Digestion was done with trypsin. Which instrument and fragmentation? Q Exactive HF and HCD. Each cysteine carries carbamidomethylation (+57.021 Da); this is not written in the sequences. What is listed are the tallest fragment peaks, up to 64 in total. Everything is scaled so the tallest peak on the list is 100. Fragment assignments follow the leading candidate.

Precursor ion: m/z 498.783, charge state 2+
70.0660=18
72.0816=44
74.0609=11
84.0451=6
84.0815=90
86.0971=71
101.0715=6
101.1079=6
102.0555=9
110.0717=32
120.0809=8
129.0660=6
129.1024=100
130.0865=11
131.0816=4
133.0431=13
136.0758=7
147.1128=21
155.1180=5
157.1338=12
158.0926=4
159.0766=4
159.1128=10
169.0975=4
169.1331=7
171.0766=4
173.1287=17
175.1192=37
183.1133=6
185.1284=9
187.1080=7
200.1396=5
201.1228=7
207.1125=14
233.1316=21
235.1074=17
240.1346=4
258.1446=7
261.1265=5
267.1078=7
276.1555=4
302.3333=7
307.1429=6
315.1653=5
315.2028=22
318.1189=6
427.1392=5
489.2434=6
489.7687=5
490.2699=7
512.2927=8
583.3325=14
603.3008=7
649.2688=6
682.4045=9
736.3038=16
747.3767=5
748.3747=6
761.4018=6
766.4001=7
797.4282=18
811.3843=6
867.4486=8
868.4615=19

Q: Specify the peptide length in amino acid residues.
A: Peptide length = 9 residues.

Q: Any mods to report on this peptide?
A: No, none.

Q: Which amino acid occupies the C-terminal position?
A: Arginine [R].

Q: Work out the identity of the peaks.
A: 72.08: imm. V; 84.08: imm. K-NH3; 86.10: imm. L/I; 101.11: a1+; 110.07: imm. H; 158.09: y1-NH3+; 175.12: y1+; 183.11: b2-NH3+; 200.14: b2+; 240.13: internal VAS-H2O; 258.14: internal VAS; 315.17: b3+; 490.27: parent-NH3++; 512.29: y4+; 583.33: y5+; 682.40: y6+; 797.43: y7+; 868.46: y8+

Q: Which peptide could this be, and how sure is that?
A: KADVASLHR
Match probability: 99%
Runners-up: none in contention

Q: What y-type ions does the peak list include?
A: y1, y4, y5, y6, y7 and y8.

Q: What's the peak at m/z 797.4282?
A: The identity of the m/z 797.4282 peak is y7+: the last 7 residues (DVASLHR), charge 1+.